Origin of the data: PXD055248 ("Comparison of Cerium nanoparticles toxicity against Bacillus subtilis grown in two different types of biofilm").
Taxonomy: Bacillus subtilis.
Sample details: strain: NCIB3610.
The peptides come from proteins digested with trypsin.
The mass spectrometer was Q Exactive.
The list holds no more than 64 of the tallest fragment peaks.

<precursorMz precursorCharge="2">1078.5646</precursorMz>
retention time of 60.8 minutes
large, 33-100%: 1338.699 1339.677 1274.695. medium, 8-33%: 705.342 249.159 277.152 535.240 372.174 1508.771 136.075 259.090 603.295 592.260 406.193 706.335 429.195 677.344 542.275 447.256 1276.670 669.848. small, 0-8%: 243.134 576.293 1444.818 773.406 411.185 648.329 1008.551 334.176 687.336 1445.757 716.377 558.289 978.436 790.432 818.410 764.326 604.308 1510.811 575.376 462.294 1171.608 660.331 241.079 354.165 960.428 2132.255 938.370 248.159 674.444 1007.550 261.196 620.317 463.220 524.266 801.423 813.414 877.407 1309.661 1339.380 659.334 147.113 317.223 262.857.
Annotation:
136.075,immonium Y
147.113,y1
243.134,internal IE
248.159,y2
249.159,a2
259.090,internal EE
277.152,b2
354.165,internal IEE-H2O
372.174,internal IEE
406.193,b3
429.195,internal EELG
462.294,y4
535.240,b4
575.376,y5
648.329,b5
669.848,y12 2+
674.444,y6
687.336,b6-H2O
705.342,b6
1007.550,y9
1274.695,y12-CH4SO
1338.699,y12
First choice: YIEELGLPAYDAM[Oxidation]VLTLTK
Est. probability: 0.99
Theoretical neutral mass: 2155.1123 Da | Mass error: +1.1 ppm | Explained intensity: 58% | Stretches of unproven order: Y1-I2, P8-Y10, D11-M13, T16-L17